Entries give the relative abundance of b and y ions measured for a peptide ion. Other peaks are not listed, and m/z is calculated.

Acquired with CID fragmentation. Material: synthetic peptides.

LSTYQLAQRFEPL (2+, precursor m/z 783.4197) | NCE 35
229.155	130	y2
358.197	30	y3
395.216	20	y6 2+
505.266	20	y4
531.291	30	b9 2+
593.293	30	b5
604.825	50	b10 2+
632.838	40	y10 2+
661.367	170	y5
669.346	200	b11 2+
683.362	160	y11 2+
706.377	40	b6
717.872	210	b12 2+
726.878	130	y12 2+
860.462	60	y7
905.473	20	b8
973.547	40	y8
1061.574	50	b9
1101.605	10	y9
1208.642	70	b10
1337.685	999	b11

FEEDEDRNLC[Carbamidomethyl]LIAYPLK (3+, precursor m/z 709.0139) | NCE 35
260.197	10	y2
277.118	90	b2
357.250	160	y3
406.161	30	b3
409.263	10	y7 2+
489.278	50	y8 2+
518.204	30	b8 2+
520.313	270	y4
521.188	90	b4
545.820	20	y9 2+
574.746	160	b9 2+
591.350	320	y5
602.842	20	y10 2+
650.230	20	b5
654.762	210	b10 2+
680.892	230	y11 2+
704.434	10	y6
738.406	90	y12 2+
765.257	20	b6
767.846	90	b12 2+
802.927	210	y13 2+
817.518	270	y7
860.440	220	y14 2+
884.896	60	b14 2+
921.358	20	b7
924.962	999	y15 2+
933.422	30	b15 2+
977.549	230	y8
989.964	100	b16 2+
1035.401	30	b8
1148.485	60	b9
1308.516	10	b10
1421.600	20	b11

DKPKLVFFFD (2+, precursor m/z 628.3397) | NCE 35
244.129	70	b2
281.113	290	y2
341.182	20	b3
414.753	20	b7 2+
428.182	110	y3
458.252	30	y7 2+
469.277	150	b4
488.287	120	b8 2+
506.779	110	y8 2+
561.821	849	b9 2+
570.826	320	y9 2+
575.250	300	y4
582.361	130	b5
674.318	60	y5
681.429	330	b6
787.403	180	y6
828.498	370	b7
915.497	30	y7
975.566	529	b8
1012.550	999	y8
1122.635	30	b9

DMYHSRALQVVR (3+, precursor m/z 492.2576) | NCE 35
175.119	10	y1
247.075	50	b2
274.187	10	y2
373.256	40	y3
395.669	60	b6 2+
410.138	360	b3
421.272	50	y7 2+
431.187	60	b7 2+
464.788	380	y8 2+
501.314	90	y4
533.317	809	y9 2+
547.197	30	b4
551.759	40	b9 2+
601.293	40	b10 2+
614.849	999	y10 2+
680.369	20	y11 2+
685.436	70	y6

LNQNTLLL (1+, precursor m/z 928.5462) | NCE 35
356.193	34	b3
470.236	51	b4
571.283	119	b5
573.361	34	y5
684.367	796	b6
701.419	85	y6
797.452	999	b7
815.462	17	y7

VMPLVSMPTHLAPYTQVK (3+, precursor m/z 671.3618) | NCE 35
231.116	28	b2
368.205	28	y6 2+
540.321	28	b5
627.353	83	b6
638.351	55	y5
639.341	166	b12 2+
693.366	55	y12 2+
735.404	111	y6
736.882	139	y13 2+
786.416	83	y14 2+
891.485	999	y16 2+

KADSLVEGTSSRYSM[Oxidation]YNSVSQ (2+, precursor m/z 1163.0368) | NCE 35
402.198	55	b4
515.282	55	b5
614.351	194	b6
616.318	55	b12 2+
697.315	55	y6
712.809	28	y12 2+
741.365	55	b14 2+
743.393	305	b7
800.415	55	b8
844.351	55	y7
856.365	28	y15 2+
896.415	55	b16 2+
901.463	194	b9
905.899	83	y16 2+
931.383	55	y8
953.436	222	b17 2+
962.441	55	y17 2+
988.495	194	b10
996.952	389	b18 2+
1005.957	166	y18 2+
1046.486	999	b19 2+
1063.471	55	y19 2+
1075.527	166	b11
1090.002	805	b20 2+
1094.446	55	y9
1098.989	805	y20 2+
1231.628	111	b12
1250.547	55	y10
1337.579	83	y11
1394.691	139	b13
1424.611	139	y12
1481.723	111	b14
1525.659	55	y13
1582.680	389	y14
1628.758	111	b15
1711.723	222	y15
1791.822	83	b16
1810.791	111	y16

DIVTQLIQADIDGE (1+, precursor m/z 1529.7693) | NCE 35
557.293	30	b5
619.257	10	y6
670.377	250	b6
747.316	160	y7
783.461	470	b7
860.400	120	y8
911.520	250	b8
973.484	90	y9
982.557	969	b9
1097.584	589	b10
1101.542	80	y10
1202.590	110	y11
1210.668	999	b11
1301.658	80	y12
1325.695	280	b12
1382.716	549	b13
1414.742	60	y13

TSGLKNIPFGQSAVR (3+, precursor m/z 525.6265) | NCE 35
175.119	20	y1
189.087	50	b2
246.108	10	b3
274.187	40	y2
280.661	20	y5 2+
301.169	10	b6 2+
309.172	30	y6 2+
345.224	90	y3
357.711	40	b7 2+
359.193	30	b4
406.237	220	b8 2+
431.233	999	y8 2+
432.257	280	y4
479.771	170	b9 2+
487.287	10	b5
487.775	20	y9 2+
508.282	130	b10 2+
560.315	120	y5
572.311	140	b11 2+
601.330	50	b6
608.844	90	y11 2+
615.828	40	b12 2+
617.337	350	y6
651.346	30	b13 2+
665.385	80	y12 2+
693.896	529	y13 2+
700.880	50	b14 2+
714.414	509	b7
737.412	60	y14 2+
764.405	190	y7
861.458	130	y8
958.536	50	b9
1015.557	10	b10